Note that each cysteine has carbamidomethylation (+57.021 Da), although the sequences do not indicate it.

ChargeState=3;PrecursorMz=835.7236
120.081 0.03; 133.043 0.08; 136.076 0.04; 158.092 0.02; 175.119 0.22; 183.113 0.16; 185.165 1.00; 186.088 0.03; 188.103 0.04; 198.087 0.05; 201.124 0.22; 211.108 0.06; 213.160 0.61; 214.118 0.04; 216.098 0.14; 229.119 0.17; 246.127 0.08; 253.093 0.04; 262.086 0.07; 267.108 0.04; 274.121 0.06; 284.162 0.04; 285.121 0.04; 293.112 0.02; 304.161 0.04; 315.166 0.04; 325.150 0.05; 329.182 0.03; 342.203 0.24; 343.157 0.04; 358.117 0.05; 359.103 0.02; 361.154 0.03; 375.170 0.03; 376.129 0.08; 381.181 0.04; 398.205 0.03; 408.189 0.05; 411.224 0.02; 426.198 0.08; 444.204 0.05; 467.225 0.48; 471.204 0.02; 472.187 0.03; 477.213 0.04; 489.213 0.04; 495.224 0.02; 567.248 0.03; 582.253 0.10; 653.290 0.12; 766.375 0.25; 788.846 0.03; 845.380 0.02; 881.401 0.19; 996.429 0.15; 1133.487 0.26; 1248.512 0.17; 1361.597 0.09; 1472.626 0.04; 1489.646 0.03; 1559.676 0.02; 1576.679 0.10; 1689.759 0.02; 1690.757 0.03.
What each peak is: 133.043 = immonium C(cam); 136.076 = immonium Y; 158.092 = y1-NH3; 175.119 = y1; 183.113 = LS-H2O internal; 185.165 = a2; 188.103 = NT-CO internal; 198.087 = NT-H2O internal; 201.124 = LS internal; 211.108 = VE-H2O internal; 213.160 = b2; 214.118 = VN internal; 216.098 = NT internal; 229.119 = VE internal; 246.127 = CL-CO internal; 253.093 = DH internal; 262.086 = TC internal; 274.121 = CL internal; 293.112 = YE internal; 304.161 = y2; 315.166 = VNT internal; 329.182 = LSQ internal; 342.203 = b3; 358.117 = NTC-H2O internal; 361.154 = CLS internal; 375.170 = TCL internal; 376.129 = NTC internal; 467.225 = y3; 489.213 = NTCL internal; 567.248 = y9 2+; 582.253 = y4; 653.290 = y5; 766.375 = y6; 788.846 = y13 2+; 881.401 = y7; 996.429 = y8; 1133.487 = y9; 1248.512 = y10; 1361.597 = y11; 1472.626 = y12-NH3; 1489.646 = y12; 1576.679 = y13; 1689.759 = y14; 1690.757 = y14 isotope
Candidate: LVEVNTCLSQLDHDDLADYER
Assignment confidence: near certain
Other candidates: none found
Modifications: only the fixed ones
Elemental formula: C105H165N29O40S
Monoisotopic mass: 2504.1489 Da
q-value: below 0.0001
From protein: Phosphoenolpyruvate carboxylase (ppc, B4F183)
Residues: 150-170
Species: Proteus mirabilis
Precursor neutral mass: 2504.149 Da
Stretches of unproven order: L1-V2, V4-C7

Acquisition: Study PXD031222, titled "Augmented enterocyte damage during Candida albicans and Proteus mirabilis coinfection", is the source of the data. The study covers Candida albicans and Proteus mirabilis HI4320. The sample: strain: HI4320; medium: KBM cell culture medium; treatment: none (unconditioned medium); time: 5 h. Digestion of the proteins employed trypsin. These spectra were measured on Q Exactive HF.